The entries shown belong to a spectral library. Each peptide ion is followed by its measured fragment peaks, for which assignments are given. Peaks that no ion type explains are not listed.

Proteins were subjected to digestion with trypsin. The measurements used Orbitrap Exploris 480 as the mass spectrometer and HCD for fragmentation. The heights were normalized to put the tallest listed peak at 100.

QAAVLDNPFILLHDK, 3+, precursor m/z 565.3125
110.070	28	immonium H
120.080	100	immonium F
129.101	49	y1-H2O
130.085	13	y1-NH3
143.116	24	int AV-CO
147.112	21	y1
171.112	15	int AV
200.102	13	b2
201.121	17	int LD-CO
217.132	15	int PF-CO
229.117	18	int LD
245.126	20	int PF
352.193	12	b4-H2O
399.194	31	y3
491.786	13	y8^2
512.275	15	y4
580.301	17	b6-H2O
625.359	27	y5
694.344	17	b7-H2O
712.357	13	b7
738.439	27	y6
885.503	15	y7
982.558	20	y8
Match probability: 0.99

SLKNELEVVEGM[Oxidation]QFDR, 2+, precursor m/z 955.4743
120.080	32	immonium F
173.128	42	a2
175.118	100	y1
201.122	35	b2
443.256	26	b4
572.299	26	b5
705.325	29	y6-CH4SO
769.318	30	y6
834.368	28	y7-CH4SO
898.370	30	y7
933.435	49	y8-CH4SO
997.422	43	y8
1096.505	44	y9
1225.539	55	y10
1338.619	48	y11
1403.661	28	y12-CH4SO
1581.704	27	y13
1582.697	35	y13+i
Match probability: 0.99

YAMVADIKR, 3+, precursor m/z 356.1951
136.075	100	immonium Y
143.118	5	int VA-CO
171.113	4	int VA
175.090	14	int AM-CO
175.119	18	y1
203.085	11	int AM
203.121	19	int MV-CO
207.113	16	a2
208.653	7	y3^2
231.116	4	int MV
235.107	5	b2
301.684	4	y5^2
303.213	9	y2
351.217	5	y6^2
416.297	12	y3
531.324	10	y4
602.361	32	y5
701.429	19	y6
Match probability: 0.99

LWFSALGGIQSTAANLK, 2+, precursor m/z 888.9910
120.080	74	immonium F
129.101	74	y1-H2O
147.112	57	y1
159.090	52	immonium W
228.134	21	int LGG
272.175	39	a2
300.169	94	b2
587.287	20	b5-H2O
704.389	23	y7
832.452	26	y8
1002.538	29	y10
1059.563	100	y11
1172.648	45	y12
1243.680	22	y13
1330.727	34	y14
1477.778	27	y15
Match probability: 0.99